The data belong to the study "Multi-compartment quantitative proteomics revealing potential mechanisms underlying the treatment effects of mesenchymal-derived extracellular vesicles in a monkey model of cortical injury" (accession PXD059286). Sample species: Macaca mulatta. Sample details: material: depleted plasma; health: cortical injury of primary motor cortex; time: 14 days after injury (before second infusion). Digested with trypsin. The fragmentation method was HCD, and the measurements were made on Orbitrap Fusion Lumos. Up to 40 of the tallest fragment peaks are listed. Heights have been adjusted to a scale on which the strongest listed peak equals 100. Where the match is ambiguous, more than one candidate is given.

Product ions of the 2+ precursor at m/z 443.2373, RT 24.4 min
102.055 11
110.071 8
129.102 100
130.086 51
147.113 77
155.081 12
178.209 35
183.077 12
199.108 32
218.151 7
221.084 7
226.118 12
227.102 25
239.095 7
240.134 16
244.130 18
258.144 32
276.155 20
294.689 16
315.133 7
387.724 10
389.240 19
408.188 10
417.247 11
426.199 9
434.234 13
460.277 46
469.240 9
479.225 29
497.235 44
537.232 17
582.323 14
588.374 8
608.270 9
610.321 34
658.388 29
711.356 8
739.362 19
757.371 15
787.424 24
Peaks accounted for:
102.055: immonium E
129.102: y(1)-H2O
130.086: y(1)-NH3
147.113: y(1)
155.081: a(2)
183.077: b(2)
244.130: int. DK
258.144: y(2)-H2O
276.155: y(2)
294.689: y(5)++
387.724: y(7)++
389.240: y(3)
408.188: b(4)-H2O
426.199: b(4)
434.234: precursor-H2O++
460.277: y(4)
469.240: a(5)
479.225: b(5)-H2O
497.235: b(5)
582.323: a(6)
588.374: y(5)
610.321: b(6)
739.362: b(7)
Best candidate: (pyro)-QADKALEK
Probability: 99%
Intensity explained: 69%; Backbone bonds with an ion: 7 of 7; Stretches of unproven order: none